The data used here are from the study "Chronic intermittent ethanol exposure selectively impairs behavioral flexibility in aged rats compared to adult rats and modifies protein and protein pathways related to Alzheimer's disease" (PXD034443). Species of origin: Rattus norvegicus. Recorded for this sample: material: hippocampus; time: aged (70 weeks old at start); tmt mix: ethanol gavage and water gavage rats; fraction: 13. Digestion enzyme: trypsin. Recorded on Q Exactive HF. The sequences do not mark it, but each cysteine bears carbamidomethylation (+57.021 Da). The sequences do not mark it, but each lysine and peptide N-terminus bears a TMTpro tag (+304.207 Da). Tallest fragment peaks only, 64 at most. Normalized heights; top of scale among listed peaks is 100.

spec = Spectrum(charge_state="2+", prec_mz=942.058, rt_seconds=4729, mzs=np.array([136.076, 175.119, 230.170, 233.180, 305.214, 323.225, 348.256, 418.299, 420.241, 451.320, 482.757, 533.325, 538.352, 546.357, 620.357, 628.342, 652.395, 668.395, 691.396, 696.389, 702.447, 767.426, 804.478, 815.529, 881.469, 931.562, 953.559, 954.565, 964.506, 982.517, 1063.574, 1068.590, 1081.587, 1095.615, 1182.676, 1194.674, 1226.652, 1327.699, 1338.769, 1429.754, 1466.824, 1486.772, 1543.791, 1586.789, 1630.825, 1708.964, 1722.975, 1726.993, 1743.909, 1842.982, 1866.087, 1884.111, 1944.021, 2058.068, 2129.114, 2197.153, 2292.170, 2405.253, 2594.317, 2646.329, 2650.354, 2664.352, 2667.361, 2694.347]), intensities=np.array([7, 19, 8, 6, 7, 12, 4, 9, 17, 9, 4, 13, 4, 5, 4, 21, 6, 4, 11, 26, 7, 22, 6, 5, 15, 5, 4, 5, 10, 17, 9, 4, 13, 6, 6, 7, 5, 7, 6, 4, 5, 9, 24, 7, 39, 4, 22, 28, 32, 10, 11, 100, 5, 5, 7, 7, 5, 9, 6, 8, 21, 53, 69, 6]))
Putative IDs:
1. LQGVLDSTLNSK [0.90]
Mods: only the fixed ones | Calculated mass: 1882.1021 Da | Explained intensity: 8% | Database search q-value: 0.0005
Annotation:
418.299,b1
451.320,y1
305.214,intact tag
702.447,b4
652.395,y3
546.357,b2
954.565,y6 isotope
815.529,b5
538.352,y2
953.559,y6
1068.590,y7